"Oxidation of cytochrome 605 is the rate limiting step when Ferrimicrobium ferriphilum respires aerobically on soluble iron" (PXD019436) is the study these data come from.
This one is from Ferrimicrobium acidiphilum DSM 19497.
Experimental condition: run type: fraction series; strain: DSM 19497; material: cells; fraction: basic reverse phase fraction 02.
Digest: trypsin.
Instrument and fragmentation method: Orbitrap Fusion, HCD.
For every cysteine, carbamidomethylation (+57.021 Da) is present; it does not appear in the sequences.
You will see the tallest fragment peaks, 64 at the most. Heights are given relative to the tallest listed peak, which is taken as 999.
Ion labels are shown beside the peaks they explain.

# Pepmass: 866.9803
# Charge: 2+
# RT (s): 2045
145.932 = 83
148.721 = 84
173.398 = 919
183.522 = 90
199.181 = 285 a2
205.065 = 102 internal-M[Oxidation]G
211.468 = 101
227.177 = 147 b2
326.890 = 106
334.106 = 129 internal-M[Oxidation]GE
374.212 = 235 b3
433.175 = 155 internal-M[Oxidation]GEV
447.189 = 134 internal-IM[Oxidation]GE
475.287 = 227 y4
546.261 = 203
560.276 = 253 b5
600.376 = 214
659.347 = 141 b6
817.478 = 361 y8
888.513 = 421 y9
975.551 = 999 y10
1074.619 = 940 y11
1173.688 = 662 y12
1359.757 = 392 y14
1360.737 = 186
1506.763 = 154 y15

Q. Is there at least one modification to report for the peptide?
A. Yes, this peptide carries oxidation on M3.

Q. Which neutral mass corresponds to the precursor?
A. Neutral mass: 1731.946 Da; formula: (m/z − 1.00728) × 2.

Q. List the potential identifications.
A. LIM[Oxidation]GEVVSASGVVTQVK
Confidence: 99%

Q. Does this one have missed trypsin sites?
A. Count: 0.

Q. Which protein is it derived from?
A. Alanine--tRNA ligase (alaS, A0A0D8FXD1), residues 601 to 617.

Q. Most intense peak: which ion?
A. Ion y10 is the peak at m/z 975.551: the last 10 residues (SASGVVTQVK), charge 1+.

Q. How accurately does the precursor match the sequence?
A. m/z (calc) = 866.9793; error = +1.1 ppm.